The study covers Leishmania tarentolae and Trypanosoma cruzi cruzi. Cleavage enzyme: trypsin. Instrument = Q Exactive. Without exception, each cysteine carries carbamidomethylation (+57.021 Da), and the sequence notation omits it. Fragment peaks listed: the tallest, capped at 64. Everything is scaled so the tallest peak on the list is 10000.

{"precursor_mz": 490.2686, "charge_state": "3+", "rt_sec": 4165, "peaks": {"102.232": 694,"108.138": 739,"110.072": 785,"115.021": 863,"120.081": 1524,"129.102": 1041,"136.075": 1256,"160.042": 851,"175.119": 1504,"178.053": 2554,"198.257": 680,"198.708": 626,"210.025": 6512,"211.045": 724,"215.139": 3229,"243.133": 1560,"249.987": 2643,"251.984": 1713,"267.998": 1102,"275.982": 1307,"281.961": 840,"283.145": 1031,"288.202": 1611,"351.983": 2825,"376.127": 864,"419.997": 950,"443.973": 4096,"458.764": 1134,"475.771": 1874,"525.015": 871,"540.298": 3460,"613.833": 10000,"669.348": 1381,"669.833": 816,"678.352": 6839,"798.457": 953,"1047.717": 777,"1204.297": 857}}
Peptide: IEFYTGGKRELR [0.99]
Mods: none | Formula: C66H105N19O19 | Intensity explained: 48% | Cleavages seen: 6 of 11 | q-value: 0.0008 | Order taken from the database: T5-E10
Interpreted peaks: 613.833 is y10++, 678.352 is y11++, 540.298 is y9++, 215.139 is a2, 288.202 is y2, 243.133 is b2, 120.081 is imm(F), 175.119 is y1, 669.348 is y11-H2O++, 136.075 is imm(Y), 458.764 is y8++, 798.457 is y7-NH3, 669.833 is y11-NH3++